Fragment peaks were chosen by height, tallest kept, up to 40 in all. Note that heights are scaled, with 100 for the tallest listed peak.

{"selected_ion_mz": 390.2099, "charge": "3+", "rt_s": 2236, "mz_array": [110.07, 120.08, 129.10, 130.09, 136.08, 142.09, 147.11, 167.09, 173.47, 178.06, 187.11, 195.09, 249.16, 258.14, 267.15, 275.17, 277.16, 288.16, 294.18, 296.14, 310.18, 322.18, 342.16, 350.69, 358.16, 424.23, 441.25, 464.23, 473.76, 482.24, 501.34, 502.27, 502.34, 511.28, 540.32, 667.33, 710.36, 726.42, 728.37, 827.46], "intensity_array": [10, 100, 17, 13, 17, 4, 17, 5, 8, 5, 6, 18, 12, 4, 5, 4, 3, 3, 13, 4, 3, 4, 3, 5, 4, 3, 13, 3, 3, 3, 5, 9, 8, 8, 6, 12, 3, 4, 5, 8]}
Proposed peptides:
1. FGHTK[+58.0055]VFFK (75%)
2. none of these (25%)
Measured neutral mass: 1167.608 Da
Explained peaks: 147.11 y1, 294.18 y2, 441.25 y3, 540.32 y4, 726.42 y5, 827.46 y6, 322.18 y7(3+), 511.28 y8(2+), 342.16 b3, 728.37 b6, 129.10 y1-H2O, 130.09 y1-NH3, 277.16 y2-NH3, 424.23 y3-NH3, 473.76 y7-H2O(2+), 502.27 y8-H2O(2+), 710.36 b6-H2O, 167.09 int GH-CO, 195.09 int GH, 288.16 int TK[+58.0055], 296.14 int GHT, 482.24 int GHTK[+58.0055], 110.07 imm. H, 120.08 imm. F

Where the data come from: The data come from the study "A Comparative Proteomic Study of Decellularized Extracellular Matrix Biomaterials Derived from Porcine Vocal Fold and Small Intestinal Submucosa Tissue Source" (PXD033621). Sample organism: Sus scrofa. Recorded for this sample: material: vocal fold; treatment: native (not decellularized). The protease used was trypsin. Instrument: Orbitrap Fusion.